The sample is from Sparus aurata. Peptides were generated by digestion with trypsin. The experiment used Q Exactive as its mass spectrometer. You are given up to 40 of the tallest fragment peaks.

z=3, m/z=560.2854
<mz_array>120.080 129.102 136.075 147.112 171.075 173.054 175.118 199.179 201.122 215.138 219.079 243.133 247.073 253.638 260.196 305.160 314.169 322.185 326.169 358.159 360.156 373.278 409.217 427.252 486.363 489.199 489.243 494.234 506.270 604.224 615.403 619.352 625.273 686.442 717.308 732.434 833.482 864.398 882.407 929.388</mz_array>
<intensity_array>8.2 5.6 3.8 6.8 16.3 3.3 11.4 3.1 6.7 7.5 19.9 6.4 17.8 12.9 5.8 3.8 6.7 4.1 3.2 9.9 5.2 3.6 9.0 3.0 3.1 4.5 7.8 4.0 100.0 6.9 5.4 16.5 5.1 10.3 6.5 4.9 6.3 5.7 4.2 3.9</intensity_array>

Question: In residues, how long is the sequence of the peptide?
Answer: 14 amino acid residues.

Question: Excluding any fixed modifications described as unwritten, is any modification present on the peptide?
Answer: No, there is none to report.

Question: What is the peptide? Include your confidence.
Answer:
1. DMLEDIETLIPSFR | 99%

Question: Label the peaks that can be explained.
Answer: 175.118 (y1), 322.185 (y2), 409.217 (y3), 506.270 (y4), 253.638 (y4++), 619.352 (y5), 732.434 (y6), 833.482 (y7), 247.073 (b2), 360.156 (b3), 489.199 (b4), 604.224 (b5), 717.308 (b6), 305.160 (y2-NH3), 489.243 (y4-NH3), 929.388 (b8-H2O), 219.079 (a2), 215.138 (internal TL), 243.133 (internal LE), 358.159 (internal LED), 120.080 (imm F)
Another precursor seems to contribute: DGALHMIGSLAEILLK, 3+, precursor 560.98. Ions: 147.112 (y1), 173.054 (b2), 260.196 (y2), 373.278 (y3), 486.363 (y4), 494.234 (b5), 615.403 (y5), 625.273 (b6), 686.442 (y6), 882.407 (b9)